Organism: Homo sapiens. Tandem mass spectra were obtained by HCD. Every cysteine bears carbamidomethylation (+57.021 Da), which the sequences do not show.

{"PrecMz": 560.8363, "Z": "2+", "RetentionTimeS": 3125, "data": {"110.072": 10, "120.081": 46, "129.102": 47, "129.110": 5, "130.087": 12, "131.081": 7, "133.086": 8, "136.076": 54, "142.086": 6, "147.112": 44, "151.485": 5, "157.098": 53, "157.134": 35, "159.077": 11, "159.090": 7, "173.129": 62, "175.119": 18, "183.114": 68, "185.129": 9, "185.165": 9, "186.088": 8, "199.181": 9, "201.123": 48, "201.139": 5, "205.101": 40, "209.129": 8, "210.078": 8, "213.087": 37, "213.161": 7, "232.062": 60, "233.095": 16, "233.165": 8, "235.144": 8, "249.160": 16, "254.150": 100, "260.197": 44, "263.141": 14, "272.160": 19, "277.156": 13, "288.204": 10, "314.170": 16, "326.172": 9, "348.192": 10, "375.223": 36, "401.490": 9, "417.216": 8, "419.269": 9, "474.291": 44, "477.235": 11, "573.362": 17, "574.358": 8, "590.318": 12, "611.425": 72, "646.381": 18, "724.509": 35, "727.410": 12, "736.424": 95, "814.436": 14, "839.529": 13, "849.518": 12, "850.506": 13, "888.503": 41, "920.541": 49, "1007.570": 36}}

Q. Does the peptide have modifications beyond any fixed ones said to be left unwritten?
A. No.

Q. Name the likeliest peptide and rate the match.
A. ISALYVVDLK
Confidence: 0.99

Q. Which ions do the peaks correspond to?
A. [(147.11, "y1+"), (260.20, "y2+"), (375.22, "y3+"), (474.29, "y4+"), (573.36, "y5+"), (736.42, "y6+"), (920.54, "y8+"), (1007.57, "y9+"), (201.12, "b2+"), (272.16, "b3+"), (129.10, "y1-H2O+"), (130.09, "y1-NH3+"), (183.11, "b2-H2O+"), (254.15, "b3-H2O+"), (173.13, "a2+"), (131.08, "SA-CO internal"), (157.13, "AL-CO internal"), (159.08, "SA internal"), (185.13, "AL internal"), (235.14, "YV-CO internal"), (249.16, "LY-CO internal"), (263.14, "YV internal"), (277.16, "LY internal"), (314.17, "VVD internal"), (348.19, "ALY internal"), (477.24, "YVVD internal"), (136.08, "immonium Y")]

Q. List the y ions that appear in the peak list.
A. y1, y2, y3, y4, y5, y6, y8 and y9.

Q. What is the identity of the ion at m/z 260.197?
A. mz=260.197; ion=y2+; description=the last 2 residues (LK), charge 1+

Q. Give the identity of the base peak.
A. At m/z 254.150 the ion is b3-H2O+, which denotes the first 3 residues (ISA), charge 1+ after loss of water.

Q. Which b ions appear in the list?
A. b2 and b3.